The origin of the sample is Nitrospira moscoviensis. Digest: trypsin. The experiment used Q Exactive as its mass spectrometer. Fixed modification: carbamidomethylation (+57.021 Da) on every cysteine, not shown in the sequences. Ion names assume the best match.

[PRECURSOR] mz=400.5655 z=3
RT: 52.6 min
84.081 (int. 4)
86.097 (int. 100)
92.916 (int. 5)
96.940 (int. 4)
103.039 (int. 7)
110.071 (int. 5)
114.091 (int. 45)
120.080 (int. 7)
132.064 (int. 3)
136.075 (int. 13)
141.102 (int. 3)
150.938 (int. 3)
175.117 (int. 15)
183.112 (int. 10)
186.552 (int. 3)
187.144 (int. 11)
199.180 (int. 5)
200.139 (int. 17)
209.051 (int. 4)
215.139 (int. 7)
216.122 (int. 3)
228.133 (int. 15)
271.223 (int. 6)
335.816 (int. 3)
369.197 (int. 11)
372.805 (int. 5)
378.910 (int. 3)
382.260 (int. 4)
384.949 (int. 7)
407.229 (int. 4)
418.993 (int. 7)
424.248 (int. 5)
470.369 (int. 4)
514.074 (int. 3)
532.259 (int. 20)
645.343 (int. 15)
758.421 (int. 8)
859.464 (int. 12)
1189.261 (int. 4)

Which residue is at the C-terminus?
Arginine, symbol R.

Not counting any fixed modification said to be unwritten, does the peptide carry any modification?
The answer is no.

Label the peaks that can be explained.
175.12: y1 +R, 369.20: y3 +GH, 532.26: y4 +Y, 645.34: y5 +L, 758.42: y6 +L, 859.46: y7 +T, 228.13: b2 +IN, 424.25: b4-H2O, 200.14: a2, 187.14: internal IT-CO, 215.14: internal IT, 86.10: L/I immonium, 110.07: H immonium, 136.08: Y immonium

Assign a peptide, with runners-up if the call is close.
INITLLYGHR, probability 0.99

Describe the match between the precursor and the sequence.
Calculation gives m/z 400.5680, hence an error of -6.3 ppm.

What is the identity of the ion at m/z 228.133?
m/z 228.133 represents b2, namely the first 2 residues (IN), charge 1+.

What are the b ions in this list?
b2.